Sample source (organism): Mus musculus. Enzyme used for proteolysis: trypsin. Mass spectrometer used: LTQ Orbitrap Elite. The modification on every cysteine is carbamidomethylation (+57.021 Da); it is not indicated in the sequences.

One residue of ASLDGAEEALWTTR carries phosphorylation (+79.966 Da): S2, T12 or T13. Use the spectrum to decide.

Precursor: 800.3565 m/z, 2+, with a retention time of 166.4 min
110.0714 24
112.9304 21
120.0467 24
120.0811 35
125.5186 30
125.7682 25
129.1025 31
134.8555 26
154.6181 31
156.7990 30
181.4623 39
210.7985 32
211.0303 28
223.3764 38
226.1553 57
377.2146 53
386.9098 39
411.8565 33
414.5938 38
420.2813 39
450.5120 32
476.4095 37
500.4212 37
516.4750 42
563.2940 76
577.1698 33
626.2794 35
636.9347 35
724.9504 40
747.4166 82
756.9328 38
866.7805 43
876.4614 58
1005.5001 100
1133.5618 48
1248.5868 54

The modification lies on S2, hence AS[+79.9663]LDGAEEALWTTR. The ion evidence from y(4) at 563.2940, y(6) at 747.4166 and y(8) at 1005.5001 matches a modified S2 and not a modification on T12. The ion evidence from y(4) at 563.2940, y(6) at 747.4166 and y(8) at 1005.5001 matches a modified S2 and not a modification on T13.

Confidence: confident, 99%
Labelled peaks: 377.2146: y(3), 563.2940: y(4), 626.2794: b(7)-H3PO4, 747.4166: y(6), 876.4614: y(7), 1005.5001: y(8), 1133.5618: y(10), 1248.5868: y(11)